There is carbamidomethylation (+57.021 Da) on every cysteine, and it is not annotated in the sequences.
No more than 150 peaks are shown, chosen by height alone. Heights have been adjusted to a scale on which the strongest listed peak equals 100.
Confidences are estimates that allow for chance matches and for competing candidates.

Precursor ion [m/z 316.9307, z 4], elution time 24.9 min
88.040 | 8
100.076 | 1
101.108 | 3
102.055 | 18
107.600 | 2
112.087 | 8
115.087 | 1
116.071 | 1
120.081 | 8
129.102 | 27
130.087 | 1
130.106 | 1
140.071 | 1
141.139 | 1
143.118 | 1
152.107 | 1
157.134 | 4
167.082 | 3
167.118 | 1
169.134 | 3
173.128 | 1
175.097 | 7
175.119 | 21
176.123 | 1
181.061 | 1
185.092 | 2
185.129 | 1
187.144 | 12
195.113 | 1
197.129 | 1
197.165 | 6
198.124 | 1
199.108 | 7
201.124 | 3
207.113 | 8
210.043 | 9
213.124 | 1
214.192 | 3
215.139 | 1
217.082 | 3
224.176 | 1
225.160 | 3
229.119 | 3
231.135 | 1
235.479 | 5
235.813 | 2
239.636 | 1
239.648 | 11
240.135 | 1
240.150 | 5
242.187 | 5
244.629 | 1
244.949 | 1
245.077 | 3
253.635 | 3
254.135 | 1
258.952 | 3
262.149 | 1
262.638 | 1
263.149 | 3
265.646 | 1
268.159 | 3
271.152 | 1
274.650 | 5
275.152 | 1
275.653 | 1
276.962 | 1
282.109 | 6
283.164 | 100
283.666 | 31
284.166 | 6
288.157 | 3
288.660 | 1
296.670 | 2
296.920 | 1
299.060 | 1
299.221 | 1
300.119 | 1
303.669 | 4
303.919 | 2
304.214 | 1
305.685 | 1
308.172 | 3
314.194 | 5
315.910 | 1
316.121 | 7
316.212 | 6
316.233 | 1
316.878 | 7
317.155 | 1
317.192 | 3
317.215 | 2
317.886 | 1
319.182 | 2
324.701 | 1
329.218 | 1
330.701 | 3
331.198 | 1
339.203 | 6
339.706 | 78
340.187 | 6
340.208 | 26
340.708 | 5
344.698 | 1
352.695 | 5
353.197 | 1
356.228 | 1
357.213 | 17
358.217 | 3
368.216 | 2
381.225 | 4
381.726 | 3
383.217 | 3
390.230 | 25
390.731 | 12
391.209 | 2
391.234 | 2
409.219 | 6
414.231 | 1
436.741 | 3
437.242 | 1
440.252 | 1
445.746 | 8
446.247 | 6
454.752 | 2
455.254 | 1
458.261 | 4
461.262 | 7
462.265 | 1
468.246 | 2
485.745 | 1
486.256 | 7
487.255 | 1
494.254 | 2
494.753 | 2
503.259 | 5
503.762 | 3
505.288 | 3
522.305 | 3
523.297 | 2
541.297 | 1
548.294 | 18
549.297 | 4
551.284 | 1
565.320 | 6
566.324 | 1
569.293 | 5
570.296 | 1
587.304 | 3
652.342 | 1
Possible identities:
- KLDETISFRR | 99%
Formula: C55H93N17O17
Calculated mass: 1263.6935 Da
Mass error: +0.1 ppm
Bonds covered: 7 of 9
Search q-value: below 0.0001
From protein: Succinate dehydrogenase iron-sulfur subunit (sdhB, Q0K8G0)
Position in protein: 43-52
Measured neutral mass: 1263.694 Da
Assigned peaks:
m/z 88.040: imm D
m/z 101.108: a1
m/z 102.055: imm E
m/z 112.087: imm R-NH3
m/z 120.081: imm F
m/z 173.128: internal-IS-CO
m/z 175.119: y1
m/z 176.123: y1 13C
m/z 187.144: internal-TI-CO
m/z 197.129: internal-TI-H2O
m/z 201.124: internal-IS
m/z 214.192: a2
m/z 215.139: internal-TI
m/z 217.082: internal-DE-CO
m/z 224.176: b2-H2O
m/z 225.160: b2-NH3
m/z 229.119: internal-LD
m/z 231.135: y3-NH3++
m/z 239.648: y3++
m/z 240.150: y3++ 13C
m/z 242.187: b2
m/z 245.077: internal-DE
m/z 274.650: y4-NH3++
m/z 275.152: y4-NH3++ 13C
m/z 283.164: y4++
m/z 283.666: y4++ 13C
m/z 284.166: y4++ 13C2
m/z 314.194: y2-NH3
m/z 329.218: a3
m/z 330.701: y5-H2O++
m/z 339.203: b3-H2O
m/z 339.706: y5++
m/z 340.187: b3-NH3
m/z 340.208: y5++ 13C
m/z 340.708: y5++ 13C2
m/z 357.213: b3
m/z 358.217: b3 13C
m/z 381.225: y6-H2O++
m/z 381.726: y6-H2O++ 13C
m/z 390.230: y6++
m/z 390.731: y6++ 13C
m/z 391.209: internal-SFR
m/z 391.234: y6++ 13C2
m/z 445.746: y7-H2O++
m/z 446.247: y7-H2O++ 13C
m/z 454.752: y7++
m/z 455.254: y7++ 13C
m/z 458.261: a4
m/z 461.262: y3-NH3
m/z 462.265: y3-NH3 13C
m/z 468.246: b4-H2O
m/z 486.256: b4
m/z 487.255: b4 13C
m/z 503.259: y8-H2O++
m/z 503.762: y8-H2O++ 13C
m/z 548.294: y4-NH3
m/z 549.297: y4-NH3 13C
m/z 565.320: y4
m/z 566.324: y4 13C
m/z 569.293: b5-H2O
m/z 570.296: b5-H2O 13C
m/z 587.304: b5

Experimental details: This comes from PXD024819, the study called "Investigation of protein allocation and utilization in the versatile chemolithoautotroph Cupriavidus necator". Sample from Cupriavidus necator H16. Experimental condition: strain: H16 (DSM 428); genome: GCA_000009285.2; material: whole cells; setting: chemostat steady state; medium: minimal medium, ammonium limitation (fructose carbon source); dilution rate: 0.25 per hour. Proteins were proteolysed with trypsin. Instrument: Q Exactive HF, HCD.